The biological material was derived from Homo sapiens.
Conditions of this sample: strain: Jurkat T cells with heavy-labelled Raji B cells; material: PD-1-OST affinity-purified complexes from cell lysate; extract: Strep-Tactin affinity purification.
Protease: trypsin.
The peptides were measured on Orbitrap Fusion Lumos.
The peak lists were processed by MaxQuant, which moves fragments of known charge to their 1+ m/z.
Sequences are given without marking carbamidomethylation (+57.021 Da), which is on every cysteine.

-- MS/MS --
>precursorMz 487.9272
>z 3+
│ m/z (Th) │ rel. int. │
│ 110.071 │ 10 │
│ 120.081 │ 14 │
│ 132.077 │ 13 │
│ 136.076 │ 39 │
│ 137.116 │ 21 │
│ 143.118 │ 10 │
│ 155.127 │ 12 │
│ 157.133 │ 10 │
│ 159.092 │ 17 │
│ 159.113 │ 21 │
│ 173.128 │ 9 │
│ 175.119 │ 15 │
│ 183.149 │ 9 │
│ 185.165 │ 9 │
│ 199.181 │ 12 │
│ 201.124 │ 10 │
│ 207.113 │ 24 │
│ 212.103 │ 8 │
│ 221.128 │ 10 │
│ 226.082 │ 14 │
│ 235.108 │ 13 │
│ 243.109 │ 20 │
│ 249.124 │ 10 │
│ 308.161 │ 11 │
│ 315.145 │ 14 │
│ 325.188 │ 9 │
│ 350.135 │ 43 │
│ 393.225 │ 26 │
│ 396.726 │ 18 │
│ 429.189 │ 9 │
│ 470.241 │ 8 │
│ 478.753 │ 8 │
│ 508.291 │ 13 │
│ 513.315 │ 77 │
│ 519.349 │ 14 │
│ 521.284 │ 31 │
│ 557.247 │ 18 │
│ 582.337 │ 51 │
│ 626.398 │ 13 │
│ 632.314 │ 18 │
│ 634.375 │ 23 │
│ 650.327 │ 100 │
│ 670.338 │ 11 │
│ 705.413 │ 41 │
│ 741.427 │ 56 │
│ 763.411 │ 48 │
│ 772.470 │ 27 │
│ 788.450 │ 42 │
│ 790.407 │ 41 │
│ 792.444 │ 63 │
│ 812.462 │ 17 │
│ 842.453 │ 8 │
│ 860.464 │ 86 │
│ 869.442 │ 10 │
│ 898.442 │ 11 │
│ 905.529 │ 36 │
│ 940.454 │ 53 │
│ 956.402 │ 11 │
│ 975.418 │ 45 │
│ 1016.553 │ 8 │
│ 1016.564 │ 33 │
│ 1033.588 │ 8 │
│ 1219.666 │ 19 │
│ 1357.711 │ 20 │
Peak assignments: 792.444 y7 | 705.413 y6 | 905.529 y8 | 1016.564 y9-NH3 | 634.375 y5 | 137.116 y1-H2O | 243.109 b2 | 1219.666 y10 | 396.726 y7²⁺ | 557.247 b4 | 159.092 Imm-W | 226.082 b2-NH3 | 519.349 y4 | 508.291 y9-H2O²⁺ | 155.127 y1 | 670.338 b5 | 429.189 b3 | 1033.588 y9
Candidates, best first:
1) NQWQLSADDLK[Label:13C(6)15N(2)]K[Label:13C(6)15N(2)] (prob. 0.99)
Molecular formula: C51[13C]12H100N14[15N]4O21
Theoretical neutral mass: 1460.7594 Da
Explained intensity: 26%
Bonds covered: 8 of 11
Protein: 2',3'-cyclic-nucleotide 3'-phosphodiesterase (CNP, P09543)
Species: Homo sapiens
Measured neutral mass: 1460.760 Da